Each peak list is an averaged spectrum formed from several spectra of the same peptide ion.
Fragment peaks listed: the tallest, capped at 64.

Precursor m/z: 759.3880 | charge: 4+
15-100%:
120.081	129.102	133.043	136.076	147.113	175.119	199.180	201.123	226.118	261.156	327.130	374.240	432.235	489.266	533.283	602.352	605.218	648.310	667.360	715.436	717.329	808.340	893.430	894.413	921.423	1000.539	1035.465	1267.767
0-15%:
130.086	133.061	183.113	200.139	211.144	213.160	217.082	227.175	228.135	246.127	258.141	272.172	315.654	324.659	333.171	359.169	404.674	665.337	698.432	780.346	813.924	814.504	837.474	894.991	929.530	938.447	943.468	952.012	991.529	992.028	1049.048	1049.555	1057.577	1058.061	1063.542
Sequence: RFGATDC(cam)INPNDYDKPIKDVLLDINK - very strong
PTMs: carbamidomethylation on C7
Chemical formula: C133H212N36O43S
Calculated monoisotopic mass: 3033.5230 Da
Protein: S-(hydroxymethyl)glutathione dehydrogenase (frmA, P25437)
Protein positions: 229-254
Peak identities:
- 147.113: y1
- 261.156: y2
- 374.240: y3
- 489.266: y4
- 602.352: y5
- 715.436: y6
- 814.504: y7
- 929.530: y8
- 1267.767: y11
- 698.432: y12 2+
- 837.474: y14 2+
- 894.991: y15 2+
- 952.012: y16 2+
- 1000.539: y17 2+
- 667.360: y17 3+
- 432.235: b4
- 533.283: b5
- 648.310: b6
- 324.659: b6 2+
- 808.340: b7
- 404.674: b7 2+
- 921.423: b8
- 1035.465: b9
- 129.102: y1-H2O
- 130.086: y1-NH3
- 991.529: y17-H2O 2+
- 992.028: y17-NH3 2+
- 1049.048: y18-NH3 2+
- 258.141: b5-H2O 2+
- 315.654: b6-H2O 2+
- 780.346: a7
- 893.430: a8
- 199.180: internal LL-CO
- 200.139: internal IN-CO
- 211.144: internal PI
- 213.160: internal VL
- 217.082: internal TD
- 227.175: internal LL
- 228.135: internal IN
- 327.130: internal PND
- 605.218: internal PNDYD
- 120.081: imm. F
- 133.043: imm. C(cam)
- 136.076: imm. Y
- 1049.555: y18-NH3 2+ M+1

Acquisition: Species of origin: Escherichia coli. Dissociation method: HCD.